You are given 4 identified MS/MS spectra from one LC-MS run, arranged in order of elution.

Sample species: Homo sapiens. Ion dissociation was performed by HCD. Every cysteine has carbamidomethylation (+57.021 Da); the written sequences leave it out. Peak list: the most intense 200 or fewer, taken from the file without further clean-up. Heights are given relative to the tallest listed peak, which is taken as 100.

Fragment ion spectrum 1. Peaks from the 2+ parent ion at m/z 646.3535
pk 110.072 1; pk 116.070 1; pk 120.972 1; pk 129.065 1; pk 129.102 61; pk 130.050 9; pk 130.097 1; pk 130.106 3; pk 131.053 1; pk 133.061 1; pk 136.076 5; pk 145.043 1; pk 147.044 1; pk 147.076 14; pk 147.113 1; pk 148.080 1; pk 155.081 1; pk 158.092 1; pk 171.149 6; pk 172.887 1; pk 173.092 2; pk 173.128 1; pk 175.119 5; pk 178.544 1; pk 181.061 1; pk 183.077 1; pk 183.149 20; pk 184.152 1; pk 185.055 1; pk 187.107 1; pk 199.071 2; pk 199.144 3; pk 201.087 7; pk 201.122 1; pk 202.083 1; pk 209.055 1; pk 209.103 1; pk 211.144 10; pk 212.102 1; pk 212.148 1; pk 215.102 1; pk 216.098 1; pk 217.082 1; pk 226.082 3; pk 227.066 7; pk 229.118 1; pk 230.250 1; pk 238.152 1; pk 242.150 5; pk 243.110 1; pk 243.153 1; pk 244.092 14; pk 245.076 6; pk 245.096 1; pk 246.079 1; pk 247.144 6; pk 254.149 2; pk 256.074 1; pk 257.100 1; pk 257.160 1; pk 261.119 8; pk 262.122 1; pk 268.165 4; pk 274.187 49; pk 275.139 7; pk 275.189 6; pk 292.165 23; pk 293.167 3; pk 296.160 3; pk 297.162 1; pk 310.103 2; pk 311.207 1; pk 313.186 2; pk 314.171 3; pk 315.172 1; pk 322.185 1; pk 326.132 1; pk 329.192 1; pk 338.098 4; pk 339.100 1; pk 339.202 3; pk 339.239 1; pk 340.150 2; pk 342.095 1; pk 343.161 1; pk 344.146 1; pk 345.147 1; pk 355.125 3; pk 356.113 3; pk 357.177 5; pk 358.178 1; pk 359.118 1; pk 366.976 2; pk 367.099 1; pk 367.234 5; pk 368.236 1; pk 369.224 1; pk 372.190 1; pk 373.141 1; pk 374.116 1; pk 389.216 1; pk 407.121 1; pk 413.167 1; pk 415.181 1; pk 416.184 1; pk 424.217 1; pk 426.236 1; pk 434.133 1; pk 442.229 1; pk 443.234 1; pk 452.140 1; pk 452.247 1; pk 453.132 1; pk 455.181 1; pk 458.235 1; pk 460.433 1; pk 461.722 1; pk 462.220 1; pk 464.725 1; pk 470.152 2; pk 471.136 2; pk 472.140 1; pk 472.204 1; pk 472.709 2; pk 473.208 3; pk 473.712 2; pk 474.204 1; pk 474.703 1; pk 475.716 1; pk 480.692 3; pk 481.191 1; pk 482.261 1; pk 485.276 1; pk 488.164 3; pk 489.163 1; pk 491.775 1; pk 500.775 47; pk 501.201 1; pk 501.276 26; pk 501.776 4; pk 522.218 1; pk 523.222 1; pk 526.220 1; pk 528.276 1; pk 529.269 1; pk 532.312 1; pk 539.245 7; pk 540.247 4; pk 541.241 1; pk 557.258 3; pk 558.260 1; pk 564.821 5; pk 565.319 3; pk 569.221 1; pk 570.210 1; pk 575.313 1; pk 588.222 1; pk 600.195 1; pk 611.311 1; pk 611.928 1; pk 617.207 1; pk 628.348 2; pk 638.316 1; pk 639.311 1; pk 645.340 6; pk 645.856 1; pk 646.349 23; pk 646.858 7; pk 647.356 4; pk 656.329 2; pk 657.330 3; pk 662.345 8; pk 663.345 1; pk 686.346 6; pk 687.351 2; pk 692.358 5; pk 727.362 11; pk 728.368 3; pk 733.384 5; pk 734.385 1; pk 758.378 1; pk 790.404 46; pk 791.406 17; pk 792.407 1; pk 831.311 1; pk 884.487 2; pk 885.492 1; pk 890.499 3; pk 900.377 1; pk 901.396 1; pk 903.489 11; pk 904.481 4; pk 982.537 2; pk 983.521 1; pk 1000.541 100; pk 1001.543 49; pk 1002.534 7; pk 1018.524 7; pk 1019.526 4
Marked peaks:
ion	m/z
internal GA	129.065
immonium Y	136.076
y1-NH3	158.092
y1	175.119
internal PI-CO	183.149
internal PI-CO iso1	184.152
internal SV	187.107
internal PI	211.144
internal PI iso1	212.148
internal VD	215.102
internal GAS	216.098
internal IGA	242.150
internal IGA iso1	243.153
y2-NH3	257.160
internal PIG	268.165
y2	274.187
b2-NH3	275.139
y2 iso1	275.189
b2	292.165
b2 iso1	293.167
internal VDV	314.171
internal VDV iso1	315.172
internal PIGA	339.202
internal KPI	339.239
b3-NH3	372.190
b3	389.216
internal PIGAS	426.236
b9²⁺	452.247
b4-NH3	485.276
y10²⁺	500.775
y10²⁺ iso1	501.276
y10²⁺ iso2	501.776
y11²⁺	564.821
y11²⁺ iso1	565.319
y5	575.313
parent²⁺	646.349
y6	662.345
y6 iso1	663.345
y7	733.384
y7 iso1	734.385
y8	790.404
y8 iso1	791.406
y8 iso2	792.407
b9	903.489
y10-H2O	982.537
y10-NH3	983.521
y10	1000.541
y10 iso1	1001.543
b10	1018.524
b10 iso1	1019.526
What it could be: {"YKPIGASSVDVR": "99%"}
Mods: none
Bond coverage: 10 of 11
Protein match: Inositol hexakisphosphate kinase 2 (IP6K2, Q9UHH9)
Neutral mass: 1290.692 Da

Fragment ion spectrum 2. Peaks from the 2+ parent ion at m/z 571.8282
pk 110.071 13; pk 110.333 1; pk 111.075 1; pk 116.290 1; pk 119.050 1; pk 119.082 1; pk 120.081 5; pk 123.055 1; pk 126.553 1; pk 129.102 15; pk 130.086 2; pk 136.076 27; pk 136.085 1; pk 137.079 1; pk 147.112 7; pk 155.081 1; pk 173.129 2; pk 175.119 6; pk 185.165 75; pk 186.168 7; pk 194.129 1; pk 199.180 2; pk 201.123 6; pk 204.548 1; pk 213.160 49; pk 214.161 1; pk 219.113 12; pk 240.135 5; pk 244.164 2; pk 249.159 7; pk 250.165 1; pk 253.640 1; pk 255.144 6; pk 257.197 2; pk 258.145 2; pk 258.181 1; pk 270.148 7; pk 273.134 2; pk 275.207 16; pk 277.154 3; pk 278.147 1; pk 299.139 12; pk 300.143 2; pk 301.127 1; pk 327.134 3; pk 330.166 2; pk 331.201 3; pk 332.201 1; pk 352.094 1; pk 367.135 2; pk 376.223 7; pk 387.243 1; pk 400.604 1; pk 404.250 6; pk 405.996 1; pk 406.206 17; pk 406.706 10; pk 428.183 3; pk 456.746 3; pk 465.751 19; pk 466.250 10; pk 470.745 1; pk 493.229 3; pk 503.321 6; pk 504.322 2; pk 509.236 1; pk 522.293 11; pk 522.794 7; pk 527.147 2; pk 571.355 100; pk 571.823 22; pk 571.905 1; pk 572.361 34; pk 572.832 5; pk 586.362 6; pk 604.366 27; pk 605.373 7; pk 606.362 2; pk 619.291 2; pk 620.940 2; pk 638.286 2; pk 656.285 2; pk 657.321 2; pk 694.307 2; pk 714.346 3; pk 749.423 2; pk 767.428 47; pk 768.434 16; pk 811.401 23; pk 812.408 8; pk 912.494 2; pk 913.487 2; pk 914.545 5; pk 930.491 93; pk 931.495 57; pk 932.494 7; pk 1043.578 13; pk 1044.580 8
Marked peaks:
ion	m/z
y1-H2O	129.102
y1-NH3	130.086
immonium Y	136.076
immonium Y iso1	137.079
y1	147.112
internal TV-CO	173.129
a2	185.165
a2 iso1	186.168
internal TV	201.123
b2	213.160
b2 iso1	214.161
internal EK-H2O	240.135
internal LY-CO	249.159
internal LY-CO iso1	250.165
y2-H2O	257.197
internal EK	258.145
y2-NH3	258.181
y2	275.207
internal LY	277.154
internal YY-CO	299.139
internal YY-CO iso1	300.143
internal YY	327.134
internal TVE	330.166
b3	376.223
y3	404.250
internal YYT	428.183
y7-H2O²⁺	456.746
y7²⁺	465.751
y7²⁺ iso1	466.250
internal YTVE	493.229
y4	503.321
y4 iso1	504.322
y8²⁺	522.293
y8²⁺ iso1	522.794
parent²⁺	571.823
y5	604.366
y5 iso1	605.373
y6-H2O	749.423
y6	767.428
y6 iso1	768.434
y7	930.491
y7 iso1	931.495
y7 iso2	932.494
y8	1043.578
y8 iso1	1044.580
What it could be: {"VLYYTVEKK": "99%"}
Mods: none
Bond coverage: 8 of 8
Protein match: Inositol hexakisphosphate kinase 2 (IP6K2, Q9UHH9)
Neutral mass: 1141.642 Da

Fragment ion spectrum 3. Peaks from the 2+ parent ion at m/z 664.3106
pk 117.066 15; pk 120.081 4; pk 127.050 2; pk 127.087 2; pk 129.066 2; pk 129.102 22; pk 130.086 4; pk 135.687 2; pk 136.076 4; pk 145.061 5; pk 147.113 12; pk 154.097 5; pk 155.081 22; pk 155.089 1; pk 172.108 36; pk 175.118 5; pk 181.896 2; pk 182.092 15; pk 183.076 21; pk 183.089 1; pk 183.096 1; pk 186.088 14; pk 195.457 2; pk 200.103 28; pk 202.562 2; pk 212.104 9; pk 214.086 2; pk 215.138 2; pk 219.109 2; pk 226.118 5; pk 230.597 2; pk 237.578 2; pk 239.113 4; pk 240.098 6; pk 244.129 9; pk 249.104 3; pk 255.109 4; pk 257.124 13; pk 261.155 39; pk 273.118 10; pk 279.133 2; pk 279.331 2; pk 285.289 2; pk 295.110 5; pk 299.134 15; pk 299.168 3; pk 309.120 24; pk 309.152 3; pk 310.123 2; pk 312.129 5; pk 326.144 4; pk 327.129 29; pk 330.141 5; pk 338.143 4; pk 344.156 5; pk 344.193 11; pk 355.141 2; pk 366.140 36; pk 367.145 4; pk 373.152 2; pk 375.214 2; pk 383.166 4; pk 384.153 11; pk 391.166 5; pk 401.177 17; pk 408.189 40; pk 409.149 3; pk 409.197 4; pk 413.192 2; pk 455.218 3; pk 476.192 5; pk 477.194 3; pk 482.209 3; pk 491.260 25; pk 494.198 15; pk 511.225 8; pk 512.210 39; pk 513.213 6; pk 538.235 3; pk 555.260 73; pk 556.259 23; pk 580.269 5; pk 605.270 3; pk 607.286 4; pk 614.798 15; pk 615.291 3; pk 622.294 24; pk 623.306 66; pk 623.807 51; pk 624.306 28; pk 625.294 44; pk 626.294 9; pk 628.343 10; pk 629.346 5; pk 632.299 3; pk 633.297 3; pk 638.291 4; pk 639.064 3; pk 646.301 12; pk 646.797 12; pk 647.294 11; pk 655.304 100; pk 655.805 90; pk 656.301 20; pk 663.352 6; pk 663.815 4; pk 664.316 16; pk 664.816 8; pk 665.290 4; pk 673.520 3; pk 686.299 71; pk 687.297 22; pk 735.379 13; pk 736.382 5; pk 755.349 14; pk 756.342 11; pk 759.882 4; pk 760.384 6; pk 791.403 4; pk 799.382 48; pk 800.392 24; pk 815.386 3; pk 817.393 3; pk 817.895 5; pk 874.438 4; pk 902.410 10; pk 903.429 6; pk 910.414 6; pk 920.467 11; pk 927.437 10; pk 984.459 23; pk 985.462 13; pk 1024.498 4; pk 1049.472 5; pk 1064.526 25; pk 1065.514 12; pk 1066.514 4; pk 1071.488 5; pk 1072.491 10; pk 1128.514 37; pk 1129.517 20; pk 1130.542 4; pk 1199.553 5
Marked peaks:
ion	m/z
internal GS-CO	117.066
immonium F	120.081
internal GS-H2O	127.050
internal AG	129.066
y1-H2O	129.102
y1-NH3	130.086
internal GS	145.061
y1	147.113
a2	172.108
b2-H2O	182.092
b2-NH3	183.076
b2-H2O iso1	183.096
internal GQ	186.088
b2	200.103
b3-H2O	239.113
b3-NH3	240.098
y2-NH3	244.129
internal SGQ-H2O	255.109
b3	257.124
y2	261.155
internal SGQ	273.118
internal FM[Oxidation]	295.110
internal GQL	299.168
b4-H2O	326.144
b4-NH3	327.129
internal GSGQ	330.141
b4	344.156
y3-CH4SO	344.193
b5-H2O	383.166
b5-NH3	384.153
y3-NH3	391.166
b5	401.177
y3	408.189
y3 iso1	409.197
y4-CH4SO	491.260
b6-H2O	511.225
b6-NH3	512.210
b6-NH3 iso1	513.213
y4-NH3	538.235
y4	555.260
y4 iso1	556.259
b7-NH3	625.294
b7-NH3 iso1	626.294
parent-H2O²⁺	655.304
parent-H2O²⁺ iso1	655.805
parent-H2O²⁺ iso2	656.301
y5	686.299
y5 iso1	687.297
y6-CH4SO	735.379
y6-CH4SO iso1	736.382
b8-H2O	755.349
y6	799.382
y6 iso1	800.392
b9-H2O	902.410
y7-NH3	910.414
y8-CH4SO	920.467
y7	927.437
y8	984.459
y8 iso1	985.462
y9	1071.488
y10	1128.514
y10 iso1	1129.517
y11	1199.553
What it could be: {"QAGSGQLMFM[Oxidation]NK": "99%"}
Mods: oxidation on M10
Bond coverage: 11 of 11
Protein match: Inositol hexakisphosphate kinase 2 (IP6K2, Q9UHH9)
Neutral mass: 1326.607 Da

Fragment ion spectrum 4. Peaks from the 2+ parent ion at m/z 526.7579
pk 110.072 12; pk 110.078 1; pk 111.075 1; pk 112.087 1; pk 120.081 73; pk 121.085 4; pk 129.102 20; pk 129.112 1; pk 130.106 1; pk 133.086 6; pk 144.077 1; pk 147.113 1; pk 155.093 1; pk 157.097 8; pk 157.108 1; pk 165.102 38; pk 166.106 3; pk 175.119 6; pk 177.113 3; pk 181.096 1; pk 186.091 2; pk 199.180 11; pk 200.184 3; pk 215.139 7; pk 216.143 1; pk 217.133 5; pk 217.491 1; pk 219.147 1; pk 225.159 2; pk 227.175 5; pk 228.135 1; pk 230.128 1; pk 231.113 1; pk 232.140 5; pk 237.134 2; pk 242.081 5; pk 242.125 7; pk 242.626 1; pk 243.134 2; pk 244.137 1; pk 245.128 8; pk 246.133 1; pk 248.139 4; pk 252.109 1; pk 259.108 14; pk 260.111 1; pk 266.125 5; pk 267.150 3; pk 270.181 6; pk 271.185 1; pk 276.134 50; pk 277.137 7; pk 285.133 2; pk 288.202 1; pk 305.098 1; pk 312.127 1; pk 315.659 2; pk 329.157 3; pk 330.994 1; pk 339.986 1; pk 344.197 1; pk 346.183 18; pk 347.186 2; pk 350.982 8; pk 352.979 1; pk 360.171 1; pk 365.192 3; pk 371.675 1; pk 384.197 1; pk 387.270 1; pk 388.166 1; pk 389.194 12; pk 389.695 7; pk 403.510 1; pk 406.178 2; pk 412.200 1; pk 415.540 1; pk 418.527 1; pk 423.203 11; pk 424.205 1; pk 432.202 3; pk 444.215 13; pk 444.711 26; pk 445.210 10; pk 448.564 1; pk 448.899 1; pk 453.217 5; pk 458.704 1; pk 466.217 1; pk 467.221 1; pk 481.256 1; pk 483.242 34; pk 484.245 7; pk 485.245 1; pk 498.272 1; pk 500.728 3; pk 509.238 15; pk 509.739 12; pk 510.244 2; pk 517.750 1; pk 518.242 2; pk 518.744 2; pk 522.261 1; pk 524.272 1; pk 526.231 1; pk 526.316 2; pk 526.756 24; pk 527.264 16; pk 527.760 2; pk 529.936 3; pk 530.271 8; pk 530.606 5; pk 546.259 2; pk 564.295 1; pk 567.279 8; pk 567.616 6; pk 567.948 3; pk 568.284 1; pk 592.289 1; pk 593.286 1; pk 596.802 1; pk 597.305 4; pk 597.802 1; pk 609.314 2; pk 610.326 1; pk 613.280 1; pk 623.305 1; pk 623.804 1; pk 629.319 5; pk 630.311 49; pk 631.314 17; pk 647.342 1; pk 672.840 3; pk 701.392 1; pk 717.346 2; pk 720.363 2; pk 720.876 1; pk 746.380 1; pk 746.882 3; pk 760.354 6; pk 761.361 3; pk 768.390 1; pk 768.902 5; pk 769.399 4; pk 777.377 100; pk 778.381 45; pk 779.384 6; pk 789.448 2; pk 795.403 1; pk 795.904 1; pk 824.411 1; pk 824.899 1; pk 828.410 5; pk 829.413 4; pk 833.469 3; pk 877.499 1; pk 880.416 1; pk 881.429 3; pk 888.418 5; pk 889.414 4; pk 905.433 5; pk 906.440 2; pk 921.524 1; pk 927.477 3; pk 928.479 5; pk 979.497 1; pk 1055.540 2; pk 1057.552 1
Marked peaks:
ion	m/z
immonium H	110.072
immonium H iso1	111.075
immonium R-NH3	112.087
immonium F	120.081
immonium F iso1	121.085
immonium R	129.112
y1-H2O	157.108
y1	175.119
y2	232.140
y4²⁺	242.125
y4²⁺ iso1	242.626
a2	248.139
internal HN	252.109
b2-NH3	259.108
b2-NH3 iso1	260.111
b2	276.134
b2 iso1	277.137
internal FH	285.133
y5²⁺	315.659
y3-NH3	329.157
y3	346.183
y3 iso1	347.186
y6²⁺	389.194
y6²⁺ iso1	389.695
b3-NH3	406.178
b3	423.203
b3 iso1	424.205
internal FFH	432.202
y7-NH3²⁺	444.711
y7-NH3²⁺ iso1	445.210
y7²⁺	453.217
y4-NH3	466.217
y4	483.242
y4 iso1	484.245
y4 iso2	485.245
parent-H2O²⁺	517.750
parent-NH3²⁺	518.242
parent-NH3²⁺ iso1	518.744
parent²⁺	526.756
y5-NH3	613.280
y5	630.311
y5 iso1	631.314
y6-NH3	760.354
y6-NH3 iso1	761.361
y6	777.377
y6 iso1	778.381
y6 iso2	779.384
y7-NH3	888.418
y7-NH3 iso1	889.414
y7	905.433
y7 iso1	906.440
What it could be: {"FQFFHNGR": "99%"}
Mods: none
Bond coverage: 7 of 7
Protein match: Inositol hexakisphosphate kinase 2 (IP6K2, Q9UHH9)
Neutral mass: 1051.501 Da